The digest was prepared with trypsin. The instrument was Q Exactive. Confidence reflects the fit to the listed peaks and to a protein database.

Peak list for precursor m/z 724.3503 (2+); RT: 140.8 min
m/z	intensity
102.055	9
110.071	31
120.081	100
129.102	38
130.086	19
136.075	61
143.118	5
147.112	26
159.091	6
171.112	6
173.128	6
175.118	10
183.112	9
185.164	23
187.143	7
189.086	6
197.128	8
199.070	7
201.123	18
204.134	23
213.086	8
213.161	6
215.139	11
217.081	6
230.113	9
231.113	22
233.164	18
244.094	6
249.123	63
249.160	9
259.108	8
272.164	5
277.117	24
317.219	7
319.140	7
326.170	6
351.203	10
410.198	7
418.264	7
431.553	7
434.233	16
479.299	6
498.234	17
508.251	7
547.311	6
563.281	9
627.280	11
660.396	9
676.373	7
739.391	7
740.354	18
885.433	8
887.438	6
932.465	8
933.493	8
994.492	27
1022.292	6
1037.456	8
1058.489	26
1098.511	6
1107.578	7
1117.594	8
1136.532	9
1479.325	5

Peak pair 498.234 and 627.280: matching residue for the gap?
Taking the difference yields 129.046, in agreement with glutamate (E), residue mass 129.043.

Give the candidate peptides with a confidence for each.
EFIGNFLEM[Oxidation]FGK
How sure: 0.99
Other candidates: n/a

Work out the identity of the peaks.
y1 = 147.112; y2 = 204.134; y3 = 351.203; y4 = 498.234; y5 = 627.280; y6 = 740.354; y7 = 887.438; y9 = 1058.489; b2 = 277.117; y1-H2O = 129.102; y1-NH3 = 130.086; y5-CH4SO = 563.281; y9-CH4SO = 994.492; y10-CH4SO = 1107.578; b2-H2O = 259.108; b8-H2O = 932.465; a1 = 102.055; a2 = 249.123; internal IG-CO = 143.118; internal IG = 171.112; internal GNF = 319.140; immonium F = 120.081